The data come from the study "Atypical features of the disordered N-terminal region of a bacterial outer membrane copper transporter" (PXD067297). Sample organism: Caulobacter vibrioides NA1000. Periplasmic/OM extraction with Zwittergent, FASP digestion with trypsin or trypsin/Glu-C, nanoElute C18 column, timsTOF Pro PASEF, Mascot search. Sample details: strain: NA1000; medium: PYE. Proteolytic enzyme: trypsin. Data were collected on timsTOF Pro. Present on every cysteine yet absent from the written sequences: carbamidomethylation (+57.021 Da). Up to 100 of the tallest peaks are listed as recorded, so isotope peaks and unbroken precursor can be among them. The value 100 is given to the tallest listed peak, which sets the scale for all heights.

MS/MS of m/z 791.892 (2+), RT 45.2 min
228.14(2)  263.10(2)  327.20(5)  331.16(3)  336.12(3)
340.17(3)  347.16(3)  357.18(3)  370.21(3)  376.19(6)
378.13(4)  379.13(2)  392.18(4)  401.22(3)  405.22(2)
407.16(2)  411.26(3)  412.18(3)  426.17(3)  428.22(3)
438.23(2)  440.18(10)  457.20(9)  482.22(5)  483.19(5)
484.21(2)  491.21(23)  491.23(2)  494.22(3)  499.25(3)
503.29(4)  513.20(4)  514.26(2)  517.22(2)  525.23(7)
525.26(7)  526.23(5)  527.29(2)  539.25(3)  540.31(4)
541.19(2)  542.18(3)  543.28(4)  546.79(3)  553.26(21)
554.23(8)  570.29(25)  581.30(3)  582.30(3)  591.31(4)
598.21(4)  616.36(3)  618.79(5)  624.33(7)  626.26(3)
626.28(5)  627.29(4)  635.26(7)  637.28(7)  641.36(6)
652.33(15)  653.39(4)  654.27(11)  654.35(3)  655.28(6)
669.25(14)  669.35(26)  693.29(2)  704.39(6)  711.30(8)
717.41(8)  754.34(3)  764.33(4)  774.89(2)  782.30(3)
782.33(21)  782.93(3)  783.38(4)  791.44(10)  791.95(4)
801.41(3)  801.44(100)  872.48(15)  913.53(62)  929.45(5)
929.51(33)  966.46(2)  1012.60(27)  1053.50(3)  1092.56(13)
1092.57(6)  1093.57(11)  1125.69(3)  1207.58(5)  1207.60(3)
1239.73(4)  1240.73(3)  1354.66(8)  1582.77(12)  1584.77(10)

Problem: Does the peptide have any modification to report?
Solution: No reportable modification.

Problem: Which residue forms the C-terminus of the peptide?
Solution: Arginine, i.e. R.

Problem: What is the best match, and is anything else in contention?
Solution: LDFDYGAPLSDTLR - 0.99

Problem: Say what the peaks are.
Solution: DYG internal = 336.12; b3+ = 376.19; DFD internal = 378.13; DFD internal iso1 = 379.13; y7++ = 401.22; DYGA internal = 407.16; FDY internal = 426.17; b4+ = 491.21; DFDY internal = 541.19; y10++ = 546.79; y5+ = 591.31; a5+ = 626.28; a5+ iso1 = 627.29; b5+ = 654.27; b5+ iso1 = 655.28; b6-H2O+ = 693.29; y6+ = 704.39; b6+ = 711.30; a7+ = 754.34; b7-H2O+ = 764.33; b7+ = 782.33; p-NH3++ = 783.38; y7+ = 801.44; y8+ = 872.48; y9+ = 929.51; y10+ = 1092.57; y11+ = 1207.60; y12+ = 1354.66; p+ = 1582.77
Probably co-isolated: AAAENLVPVTLELGGK [z=2] - b5+ = 457.20; b6+ = 570.29; y6+ = 616.36; b7+ = 669.35; y7+ = 717.41; y9+ = 913.53; y10+ = 1012.60; y11+ = 1125.69; y12+ = 1239.73